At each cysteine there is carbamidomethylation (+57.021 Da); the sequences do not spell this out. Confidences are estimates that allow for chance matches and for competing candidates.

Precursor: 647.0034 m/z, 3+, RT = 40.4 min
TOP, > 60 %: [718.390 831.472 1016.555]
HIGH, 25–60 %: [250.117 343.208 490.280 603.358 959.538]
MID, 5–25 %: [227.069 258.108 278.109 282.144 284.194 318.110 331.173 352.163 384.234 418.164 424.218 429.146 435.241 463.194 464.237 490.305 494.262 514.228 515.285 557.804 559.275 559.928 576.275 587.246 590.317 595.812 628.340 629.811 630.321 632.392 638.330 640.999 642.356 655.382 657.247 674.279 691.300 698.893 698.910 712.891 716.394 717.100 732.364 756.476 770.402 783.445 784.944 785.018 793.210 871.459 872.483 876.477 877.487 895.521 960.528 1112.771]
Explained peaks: y6 at 655.382, y8 at 871.459, y12(2+) at 642.356, y13(2+) at 698.893
Ranked matches:
1) DAGEGLLAVQ[Deamidated]ITDPEGKPK [weak]
2) DAGEGLLAVQITDPEGKPK picked at isotope +1 [very weak]
Observed mass: 1937.988 Da

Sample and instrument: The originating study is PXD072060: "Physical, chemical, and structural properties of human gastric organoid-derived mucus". The study covers Homo sapiens and Sus scrofa domesticus. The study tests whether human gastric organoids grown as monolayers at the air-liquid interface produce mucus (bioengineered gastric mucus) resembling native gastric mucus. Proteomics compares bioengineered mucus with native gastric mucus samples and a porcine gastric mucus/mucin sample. Digestion enzyme: trypsin. Mass spectrometer: Bruker Daltonics timsTOF series.